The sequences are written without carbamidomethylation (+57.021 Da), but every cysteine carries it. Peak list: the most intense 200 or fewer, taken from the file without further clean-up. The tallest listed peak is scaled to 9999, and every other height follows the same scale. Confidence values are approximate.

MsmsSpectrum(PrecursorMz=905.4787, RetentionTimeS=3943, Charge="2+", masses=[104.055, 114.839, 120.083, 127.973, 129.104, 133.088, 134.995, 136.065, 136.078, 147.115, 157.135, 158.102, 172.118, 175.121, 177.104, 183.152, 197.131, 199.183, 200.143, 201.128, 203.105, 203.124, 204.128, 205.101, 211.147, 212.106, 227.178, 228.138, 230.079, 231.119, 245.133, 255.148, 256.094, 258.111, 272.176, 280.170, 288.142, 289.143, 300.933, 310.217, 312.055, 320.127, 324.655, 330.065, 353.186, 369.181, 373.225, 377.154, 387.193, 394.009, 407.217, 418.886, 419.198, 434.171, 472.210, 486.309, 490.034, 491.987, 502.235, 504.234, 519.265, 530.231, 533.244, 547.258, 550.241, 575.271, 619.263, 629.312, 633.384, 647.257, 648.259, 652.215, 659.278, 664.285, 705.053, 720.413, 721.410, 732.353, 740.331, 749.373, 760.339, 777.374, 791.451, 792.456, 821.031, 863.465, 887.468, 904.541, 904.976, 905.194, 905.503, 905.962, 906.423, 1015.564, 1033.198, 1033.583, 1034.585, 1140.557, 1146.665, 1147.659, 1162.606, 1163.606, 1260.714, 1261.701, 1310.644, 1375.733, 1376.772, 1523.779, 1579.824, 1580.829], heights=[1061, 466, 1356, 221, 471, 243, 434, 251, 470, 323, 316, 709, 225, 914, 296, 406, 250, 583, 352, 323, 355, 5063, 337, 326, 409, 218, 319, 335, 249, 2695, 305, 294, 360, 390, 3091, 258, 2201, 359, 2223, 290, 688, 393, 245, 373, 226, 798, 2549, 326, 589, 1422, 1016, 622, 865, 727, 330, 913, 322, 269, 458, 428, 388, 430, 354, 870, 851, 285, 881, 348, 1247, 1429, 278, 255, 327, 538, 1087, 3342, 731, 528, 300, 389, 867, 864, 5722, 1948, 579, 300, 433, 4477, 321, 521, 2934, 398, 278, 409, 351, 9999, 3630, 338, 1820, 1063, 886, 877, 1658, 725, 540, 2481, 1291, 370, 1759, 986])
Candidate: MVGFDNIEIASFLTPR [99%]
PTMs: none
Elemental formula: C82H128N20O24S
Monoisotopic mass: 1808.9131 Da
Precursor neutral mass: 1808.943 Da
Fragment ions: 104.055 (Imm-M); 120.083 (Imm-F); 175.121 (y1); 177.104 (int. GF-CO); 200.143 (int. NI-CO); 203.124 (a2); 204.128 (a2 M+1); 205.101 (int. GF); 228.138 (int. NI); 230.079 (int. DN); 231.119 (b2); 255.148 (y2-NH3); 272.176 (y2); 288.142 (b3); 289.143 (b3 M+1); 320.127 (int. GFD); 373.225 (y3); 419.198 (int. VGFD); 434.171 (int. GFDN); 472.210 (int. DNIE); 486.309 (y4); 550.241 (b5); 633.384 (y5); 647.257 (b6-NH3); 648.259 (b6-NH3 M+1); 664.285 (b6); 720.413 (y6); 749.373 (a7); 760.339 (b7-NH3); 777.374 (b7); 791.451 (y7); 792.456 (y7 M+1); 1015.564 (y9-H2O); 1033.583 (y9); 1034.585 (y9 M+1); 1146.665 (y10); 1147.659 (y10 M+1); 1260.714 (y11); 1375.733 (y12); 1579.824 (y14); 1580.829 (y14 M+1)

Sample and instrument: Sample details: material: bacterial cells; medium: meat simulation medium; time: exponential growth phase. Digestion: trypsin. Precursors were fragmented using HCD; instrument: Q Exactive HF-X.